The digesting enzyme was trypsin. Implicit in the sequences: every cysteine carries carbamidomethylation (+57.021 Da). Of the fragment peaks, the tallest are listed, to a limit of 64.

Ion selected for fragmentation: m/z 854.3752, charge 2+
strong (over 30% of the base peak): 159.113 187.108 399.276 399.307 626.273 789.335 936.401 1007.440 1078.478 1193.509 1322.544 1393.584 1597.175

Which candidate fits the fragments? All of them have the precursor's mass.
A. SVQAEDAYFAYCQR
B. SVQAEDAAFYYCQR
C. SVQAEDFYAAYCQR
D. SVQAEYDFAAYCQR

B, namely SVQAEDAAFYYCQR.

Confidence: secure, 99%
Explained peaks:
y6 936.401
y11 1393.584
y7 1007.440
y8 1078.478
y10 1322.544
y9 1193.509
y5 789.335
y4 626.273
a2 159.113
b2 187.108